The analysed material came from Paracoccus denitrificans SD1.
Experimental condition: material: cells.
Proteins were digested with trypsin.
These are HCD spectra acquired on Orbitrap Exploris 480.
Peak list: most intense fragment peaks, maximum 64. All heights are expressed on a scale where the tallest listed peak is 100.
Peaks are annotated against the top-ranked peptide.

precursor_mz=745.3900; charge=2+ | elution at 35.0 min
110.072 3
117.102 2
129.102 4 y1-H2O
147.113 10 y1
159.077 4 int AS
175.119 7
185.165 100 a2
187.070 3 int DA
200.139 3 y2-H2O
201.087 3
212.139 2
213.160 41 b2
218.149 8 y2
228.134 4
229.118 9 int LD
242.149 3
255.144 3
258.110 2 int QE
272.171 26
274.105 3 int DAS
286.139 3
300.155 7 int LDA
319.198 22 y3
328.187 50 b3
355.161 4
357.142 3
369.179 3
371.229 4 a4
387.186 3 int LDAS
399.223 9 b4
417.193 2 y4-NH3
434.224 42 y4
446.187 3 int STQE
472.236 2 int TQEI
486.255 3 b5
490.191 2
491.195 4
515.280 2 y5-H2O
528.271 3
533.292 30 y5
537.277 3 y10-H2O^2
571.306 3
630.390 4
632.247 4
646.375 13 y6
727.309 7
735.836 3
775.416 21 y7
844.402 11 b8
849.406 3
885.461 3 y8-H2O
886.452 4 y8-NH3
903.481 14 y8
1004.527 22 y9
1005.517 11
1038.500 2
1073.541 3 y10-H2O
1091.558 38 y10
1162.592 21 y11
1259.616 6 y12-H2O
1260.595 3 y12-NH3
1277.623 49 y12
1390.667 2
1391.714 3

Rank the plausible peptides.
VLDASTQEIVN[+0.9840]TAK (confidence 0.99)

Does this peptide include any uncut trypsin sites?
No.

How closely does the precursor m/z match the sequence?
Compared with the calculated m/z (745.3909), the error amounts to -1.1 ppm.

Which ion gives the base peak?
That's a2 at m/z 185.165, in other words the first 2 residues (VL), charge 1+, minus CO.